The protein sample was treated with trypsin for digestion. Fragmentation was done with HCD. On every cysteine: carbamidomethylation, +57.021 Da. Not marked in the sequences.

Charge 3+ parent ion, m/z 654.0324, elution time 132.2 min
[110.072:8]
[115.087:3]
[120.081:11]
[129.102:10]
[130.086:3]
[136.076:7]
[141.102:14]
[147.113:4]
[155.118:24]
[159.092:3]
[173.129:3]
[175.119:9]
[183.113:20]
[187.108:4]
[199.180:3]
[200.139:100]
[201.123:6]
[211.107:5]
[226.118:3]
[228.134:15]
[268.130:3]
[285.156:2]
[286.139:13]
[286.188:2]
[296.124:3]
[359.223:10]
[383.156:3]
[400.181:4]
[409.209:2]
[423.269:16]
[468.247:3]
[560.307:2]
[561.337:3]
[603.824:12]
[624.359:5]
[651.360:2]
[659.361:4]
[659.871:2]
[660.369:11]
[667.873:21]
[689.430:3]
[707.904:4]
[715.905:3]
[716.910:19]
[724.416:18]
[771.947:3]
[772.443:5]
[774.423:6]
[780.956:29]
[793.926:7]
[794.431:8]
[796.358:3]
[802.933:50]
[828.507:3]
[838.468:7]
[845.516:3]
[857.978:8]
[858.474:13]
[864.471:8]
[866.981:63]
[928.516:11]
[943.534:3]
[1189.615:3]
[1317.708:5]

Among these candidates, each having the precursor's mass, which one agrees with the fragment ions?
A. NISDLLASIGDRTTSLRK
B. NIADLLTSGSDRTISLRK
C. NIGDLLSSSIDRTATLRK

C; NIGDLLSSSIDRTATLRK. Matched fragment ions of the b and y series: 3 for A, 3 for B and 12 for C.

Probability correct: 0.99
What each peak is: y1-H2O 129.102; y1-NH3 130.086; y1 147.113; int(LS-CO) 173.129; int(LS-H2O) 183.113; a2 200.139; int(LS) 201.123; b2-NH3 211.107; b2 228.134; b3-NH3 268.130; b3 285.156; int(IGD) 286.139; y2-NH3 286.188; b4-NH3 383.156; b4 400.181; y7 2+ 423.269; y11 2+ 624.359; y12-NH3 2+ 659.361; y12 2+ 667.873; y6 689.430; y13-NH3 2+ 715.905; y13 2+ 724.416; y14-H2O 2+ 771.947; y14-NH3 2+ 772.443; y14 2+ 780.956; y7-NH3 828.507; y15 2+ 838.468; y16-H2O 2+ 857.978; y16-NH3 2+ 858.474; y16 2+ 866.981; y8-NH3 943.534; y12-NH3 1317.708